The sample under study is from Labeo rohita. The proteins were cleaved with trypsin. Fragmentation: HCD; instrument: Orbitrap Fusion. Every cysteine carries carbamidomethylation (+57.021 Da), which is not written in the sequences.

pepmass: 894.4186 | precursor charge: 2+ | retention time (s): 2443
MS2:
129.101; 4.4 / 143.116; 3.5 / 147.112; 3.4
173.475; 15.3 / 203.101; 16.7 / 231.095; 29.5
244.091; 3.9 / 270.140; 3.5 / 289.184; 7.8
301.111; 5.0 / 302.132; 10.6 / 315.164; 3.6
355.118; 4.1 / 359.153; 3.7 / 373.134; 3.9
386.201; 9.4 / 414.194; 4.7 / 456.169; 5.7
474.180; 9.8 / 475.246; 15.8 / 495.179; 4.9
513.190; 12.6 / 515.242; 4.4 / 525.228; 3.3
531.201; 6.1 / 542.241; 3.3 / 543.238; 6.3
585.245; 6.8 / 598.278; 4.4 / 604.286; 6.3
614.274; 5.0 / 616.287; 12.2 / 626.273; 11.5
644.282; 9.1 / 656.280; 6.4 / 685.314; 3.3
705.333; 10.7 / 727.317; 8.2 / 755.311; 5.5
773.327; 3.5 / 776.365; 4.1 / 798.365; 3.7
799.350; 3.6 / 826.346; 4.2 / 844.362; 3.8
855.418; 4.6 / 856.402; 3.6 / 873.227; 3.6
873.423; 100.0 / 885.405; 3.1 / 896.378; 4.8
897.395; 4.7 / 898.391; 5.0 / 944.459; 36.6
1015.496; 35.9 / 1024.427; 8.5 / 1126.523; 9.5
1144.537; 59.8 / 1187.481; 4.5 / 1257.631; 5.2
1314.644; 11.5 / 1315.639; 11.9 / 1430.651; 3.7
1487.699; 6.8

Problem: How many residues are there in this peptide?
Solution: Length: 19 residues.

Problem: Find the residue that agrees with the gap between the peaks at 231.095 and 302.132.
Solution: Subtraction gives 71.037, which matches the residue mass of alanine (A) (71.037).

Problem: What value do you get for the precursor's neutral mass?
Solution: In daltons, 1786.823, from (m/z − 1.00728) × 2.

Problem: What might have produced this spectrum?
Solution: TEAGDGIEAAPATEGEAAK [confident, 99%]

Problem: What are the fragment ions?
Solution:
873.42  y9
1144.54  y12
944.46  y10
1015.50  y11
231.10  b2
203.10  a2
475.25  y5
513.19  b6-H2O
616.29  a7
1315.64  y14+i
626.27  b7-H2O
1314.64  y14
705.33  y7
302.13  b3
474.18  b5
1126.52  y12-H2O
644.28  b7
289.18  y3
585.25  internal-PATEGE
604.29  y6
531.20  b6
456.17  b5-H2O
755.31  b8-H2O
1257.63  y13
898.39  b10-H2O+i
301.11  internal-AGDG
897.40  b10-H2O
855.42  y9-H2O
129.10  y1-H2O
826.35  b9-H2O
776.37  y8
373.13  internal-EAGD
244.09  internal-AGD
844.36  b9
359.15  b4
856.40  y9-NH3
773.33  b8
270.14  internal-PAT
147.11  y1
885.41  p-H2O²⁺

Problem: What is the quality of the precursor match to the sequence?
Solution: theoretical_mz=894.4183; error=+0.3 ppm.

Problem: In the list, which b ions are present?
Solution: b2, b3, b4, b5, b6, b7, b8 and b9.